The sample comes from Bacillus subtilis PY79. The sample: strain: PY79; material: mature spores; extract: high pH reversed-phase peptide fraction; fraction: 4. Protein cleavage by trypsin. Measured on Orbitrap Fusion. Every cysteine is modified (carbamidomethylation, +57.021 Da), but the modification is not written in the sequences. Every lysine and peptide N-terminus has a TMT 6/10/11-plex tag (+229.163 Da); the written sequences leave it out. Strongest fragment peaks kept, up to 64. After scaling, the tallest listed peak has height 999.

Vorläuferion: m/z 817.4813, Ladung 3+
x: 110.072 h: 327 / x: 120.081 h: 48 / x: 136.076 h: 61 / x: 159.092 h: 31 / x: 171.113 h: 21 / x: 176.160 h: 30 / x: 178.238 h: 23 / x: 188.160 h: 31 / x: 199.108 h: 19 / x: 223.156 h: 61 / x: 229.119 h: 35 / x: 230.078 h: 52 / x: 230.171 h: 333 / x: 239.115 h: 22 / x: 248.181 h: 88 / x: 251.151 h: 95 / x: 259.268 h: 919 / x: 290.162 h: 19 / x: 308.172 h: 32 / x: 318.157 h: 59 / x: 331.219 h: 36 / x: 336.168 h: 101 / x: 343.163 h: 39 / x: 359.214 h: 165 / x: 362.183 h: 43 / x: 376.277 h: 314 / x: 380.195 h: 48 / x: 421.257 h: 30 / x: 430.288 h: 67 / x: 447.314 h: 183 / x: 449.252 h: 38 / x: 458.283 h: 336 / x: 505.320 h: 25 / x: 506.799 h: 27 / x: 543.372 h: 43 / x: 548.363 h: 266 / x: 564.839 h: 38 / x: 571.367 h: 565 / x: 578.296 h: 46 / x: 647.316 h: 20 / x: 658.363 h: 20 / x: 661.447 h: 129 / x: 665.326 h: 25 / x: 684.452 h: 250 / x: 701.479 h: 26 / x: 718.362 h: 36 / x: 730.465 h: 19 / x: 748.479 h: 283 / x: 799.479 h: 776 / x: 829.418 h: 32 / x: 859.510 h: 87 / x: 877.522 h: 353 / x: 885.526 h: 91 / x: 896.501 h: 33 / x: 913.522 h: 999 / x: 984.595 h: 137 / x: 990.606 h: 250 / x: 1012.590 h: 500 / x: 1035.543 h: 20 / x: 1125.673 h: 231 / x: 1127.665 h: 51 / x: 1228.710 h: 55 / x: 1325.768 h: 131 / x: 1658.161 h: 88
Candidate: EVIIDNVIPTHLESLTAK (99%)
Mods: only the fixed ones
Formula: C105[13C]8H190N24[15N]2O33
Theoretical neutral mass: 2449.4198 Da
Precursor mass error: +0.9 ppm
Bonds covered: 17 of 17
Species: Bacillus subtilis
Assigned peaks: imm(H) at 110.07 | internal PT-CO at 171.11 | internal PT at 199.11 | internal HL-CO at 223.16 | internal ID at 229.12 | internal DN at 230.08 | whole tag at 230.17 | internal TH at 239.12 | internal HL at 251.15 | internal PTH-H2O at 318.16 | a1+ at 331.22 | internal PTH at 336.17 | internal IDN at 343.16 | b1+ at 359.21 | internal HLE-H2O at 362.18 | y1+ at 376.28 | internal HLE at 380.20 | a2+ at 430.29 | y2+ at 447.31 | internal IPTH at 449.25 | b2+ at 458.28 | a3+ at 543.37 | y3+ at 548.36 | b3+ at 571.37 | internal PTHLE at 578.30 | y4+ at 661.45 | internal PTHLES at 665.33 | b4+ at 684.45 | y5-H2O+ at 730.47 | y5+ at 748.48 | b5+ at 799.48 | y6-H2O+ at 859.51 | y6+ at 877.52 | a6+ at 885.53 | b6-NH3+ at 896.50 | b6+ at 913.52 | a7+ at 984.60 | y7+ at 990.61 | b7+ at 1012.59 | b8+ at 1125.67 | y8+ at 1127.67 | y9+ at 1228.71 | y10+ at 1325.77